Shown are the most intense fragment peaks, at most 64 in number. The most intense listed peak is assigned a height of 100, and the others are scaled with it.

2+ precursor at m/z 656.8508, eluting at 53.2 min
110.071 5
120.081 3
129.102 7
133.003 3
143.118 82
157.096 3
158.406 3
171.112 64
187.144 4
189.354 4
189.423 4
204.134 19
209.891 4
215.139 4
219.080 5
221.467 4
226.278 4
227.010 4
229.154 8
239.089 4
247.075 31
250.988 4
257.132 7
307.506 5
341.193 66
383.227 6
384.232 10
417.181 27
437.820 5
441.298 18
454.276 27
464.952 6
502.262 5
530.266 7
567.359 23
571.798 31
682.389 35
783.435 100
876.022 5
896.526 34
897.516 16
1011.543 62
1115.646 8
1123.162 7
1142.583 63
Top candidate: AVMDITDIIHGK
Chance of being right: 99%
Chemical formula: C57H97N15O18S; Matched intensity: 82%; Bonds covered: 9 of 11; Protein: Dedicator of cytokinesis protein 5 (DOCK5, Q9H7D0); Observed mass: 1311.687 Da; Residues the ladder does not order: A1-V2, G11-K12
What each peak is: immonium H (110.071); y1-H2O (129.102); a2 (143.118); b2 (171.112); internal-IT-CO (187.144); y2 (204.134); internal-IT (215.139); internal-MD-CO (219.080); internal-MD (247.075); y3 (341.193); b4 (417.181); y4 (454.276); b5 (530.266); y5 (567.359); y10²⁺ (571.798); y6 (682.389); y7 (783.435); y8 (896.526); y9 (1011.543); y10 (1142.583)

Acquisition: The sample was taken from Homo sapiens. Tandem mass spectra were obtained by HCD.